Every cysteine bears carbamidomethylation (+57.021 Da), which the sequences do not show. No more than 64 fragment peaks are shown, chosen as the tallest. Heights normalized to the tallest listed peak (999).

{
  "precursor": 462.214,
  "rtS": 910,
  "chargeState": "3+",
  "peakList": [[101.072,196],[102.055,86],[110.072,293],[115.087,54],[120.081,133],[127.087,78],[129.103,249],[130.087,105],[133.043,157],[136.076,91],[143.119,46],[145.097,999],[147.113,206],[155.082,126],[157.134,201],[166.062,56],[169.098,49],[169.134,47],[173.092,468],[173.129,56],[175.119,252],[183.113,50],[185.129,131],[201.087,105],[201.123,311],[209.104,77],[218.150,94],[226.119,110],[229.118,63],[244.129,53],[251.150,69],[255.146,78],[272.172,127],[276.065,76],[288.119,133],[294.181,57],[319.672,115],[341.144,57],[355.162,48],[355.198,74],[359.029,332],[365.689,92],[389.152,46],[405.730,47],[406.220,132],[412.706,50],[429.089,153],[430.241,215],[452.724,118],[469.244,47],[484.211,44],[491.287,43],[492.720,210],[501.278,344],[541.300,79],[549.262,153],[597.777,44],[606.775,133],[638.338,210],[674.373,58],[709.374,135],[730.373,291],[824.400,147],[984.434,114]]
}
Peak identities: 175.119 y1; 272.172 y2; 430.241 y4; 501.278 y5; 638.338 y6; 319.672 y6^2+; 709.374 y7; 824.400 y8; 412.706 y8^2+; 984.434 y9; 492.720 y9^2+; 549.262 y10^2+; 606.775 y11^2+; 173.092 b2; 288.119 b3; 255.146 y2-17; 484.211 y9-17^2+; 155.082 b2-18; 145.097 a2; 201.123 internal DL-28; 209.104 internal AH; 229.118 internal DL; 276.065 internal CD; 389.152 internal DLC; 110.072 H immonium; 133.043 C(cam) immonium
Match: TADLCDAHAGTPR
Certainty: 99%
PTMs: only the fixed ones
Calculated mass: 1383.6201 Da
Backbone bonds with an ion: 10 of 12
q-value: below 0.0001
Protein: 4-hydroxy-4-methyl-2-oxoglutarate aldolase (MXAN_0390, Q1DFB2)
Organism: Myxococcus xanthus

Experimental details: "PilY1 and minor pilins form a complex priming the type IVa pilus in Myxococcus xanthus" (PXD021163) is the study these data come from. Species of origin: Myxococcus xanthus DK 1622. The study asks how PilY1 and four minor pilins contribute to type IVa pilus extension in Myxococcus xanthus. Label-free proteomics was used on whole-cell extracts of cells grown on CTT agar and on pull-downs of tagged PilY1.3 or PilW3 against tagged GFP controls, to find interaction partners within the pilus machine. Sample details: strain: DK1622 derivative. The protein sample was treated with trypsin for digestion. MS used: Q Exactive.